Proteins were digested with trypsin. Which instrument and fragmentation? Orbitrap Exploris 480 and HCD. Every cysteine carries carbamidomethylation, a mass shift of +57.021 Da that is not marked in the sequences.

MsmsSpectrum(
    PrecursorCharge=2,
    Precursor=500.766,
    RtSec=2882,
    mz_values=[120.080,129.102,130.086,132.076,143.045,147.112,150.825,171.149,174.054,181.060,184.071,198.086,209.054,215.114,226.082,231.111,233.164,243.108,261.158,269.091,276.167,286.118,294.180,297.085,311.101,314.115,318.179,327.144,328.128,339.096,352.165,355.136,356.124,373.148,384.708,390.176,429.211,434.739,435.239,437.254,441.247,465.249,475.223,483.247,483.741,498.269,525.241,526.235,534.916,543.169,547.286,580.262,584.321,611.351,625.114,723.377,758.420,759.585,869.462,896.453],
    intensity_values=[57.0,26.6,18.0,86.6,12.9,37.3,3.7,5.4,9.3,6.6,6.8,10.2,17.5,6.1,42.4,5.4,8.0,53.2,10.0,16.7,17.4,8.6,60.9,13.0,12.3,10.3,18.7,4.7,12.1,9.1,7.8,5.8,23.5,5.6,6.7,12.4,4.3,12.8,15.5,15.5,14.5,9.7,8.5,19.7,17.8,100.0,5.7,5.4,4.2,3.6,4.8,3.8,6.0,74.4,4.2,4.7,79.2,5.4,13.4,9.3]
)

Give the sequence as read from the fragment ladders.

The neutral mass of the precursor (m/z 500.766, 2+) is 999.517 Da.

y ions: C-terminus first, starting mass water plus a proton (19.018):
y1 147.112: +128.094 = K
y2 294.180: +147.068 = F
y3 441.247: +147.067 = F
y4 498.269: +57.022 = G
y5 611.351: +113.082 = L/I
y6 758.420: +147.069 = F
Whole peptide (MH+) minus the last y ion: 242.10 = maybe N + Q; order not shown

For the b series, read from the N-terminus and start from a proton (1.007):
b2 243.108: +242.101 = maybe N + Q; order not shown
b3 390.176: +147.068 = F

Sequence with mass gaps: {242.101}FLGFFK. Leu and Ile weigh the same, so both are written L.

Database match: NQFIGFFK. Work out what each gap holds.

- NQ: calculated 242.102, observed 242.101
Calculated mass 999.518 Da; observed 999.517 Da.

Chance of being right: 0.99
Identified fragments: y1 = 147.112, y2 = 294.180, y3 = 441.247, y4 = 498.269, y5 = 611.351, y6 = 758.420, b2 = 243.108, b3 = 390.176, y1-18 = 129.102, y1-17 = 130.086, y2-18 = 276.167, b2-17 = 226.082, b3-17 = 373.148, a2 = 215.114, int(FI-28) = 233.164, int(FI) = 261.158, int(FIG) = 318.179, int(GFF) = 352.165, int(FIGF) = 465.249, imm F = 120.080